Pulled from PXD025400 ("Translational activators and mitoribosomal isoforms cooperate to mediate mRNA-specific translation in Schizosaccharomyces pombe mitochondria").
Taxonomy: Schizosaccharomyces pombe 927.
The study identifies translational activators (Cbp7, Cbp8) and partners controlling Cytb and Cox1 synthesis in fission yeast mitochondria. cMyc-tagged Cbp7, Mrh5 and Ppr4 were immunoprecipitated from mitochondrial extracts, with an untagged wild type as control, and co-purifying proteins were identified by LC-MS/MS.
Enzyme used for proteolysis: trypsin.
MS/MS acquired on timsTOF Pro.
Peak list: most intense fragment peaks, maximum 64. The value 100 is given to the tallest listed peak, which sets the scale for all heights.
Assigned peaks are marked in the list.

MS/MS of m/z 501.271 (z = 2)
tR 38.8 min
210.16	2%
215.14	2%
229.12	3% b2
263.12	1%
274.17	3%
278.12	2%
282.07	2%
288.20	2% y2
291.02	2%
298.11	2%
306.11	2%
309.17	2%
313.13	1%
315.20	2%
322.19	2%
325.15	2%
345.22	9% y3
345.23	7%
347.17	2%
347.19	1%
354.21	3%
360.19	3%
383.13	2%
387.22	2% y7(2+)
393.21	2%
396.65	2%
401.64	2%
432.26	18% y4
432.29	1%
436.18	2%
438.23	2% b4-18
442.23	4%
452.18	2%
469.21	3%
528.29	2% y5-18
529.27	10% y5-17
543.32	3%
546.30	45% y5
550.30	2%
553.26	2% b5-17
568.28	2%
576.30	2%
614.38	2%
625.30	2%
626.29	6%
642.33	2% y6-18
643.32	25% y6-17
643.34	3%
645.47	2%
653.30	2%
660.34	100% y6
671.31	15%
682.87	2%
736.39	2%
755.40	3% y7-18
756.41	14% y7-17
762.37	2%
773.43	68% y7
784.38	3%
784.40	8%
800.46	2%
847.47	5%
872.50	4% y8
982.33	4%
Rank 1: EVINNSGLR
Certainty: 99%
Competing matches: none close
Mods: none; Monoisotopic mass: 1000.5302 Da; Explained intensity: 71%; Protein: Succinate--CoA ligase [ADP-forming] subunit beta, mitochondrial (SPCC1620.08, O94415); Taxon: Schizosaccharomyces pombe; Observed mass: 1000.527 Da; Residues whose order the peaks leave open: L8-R9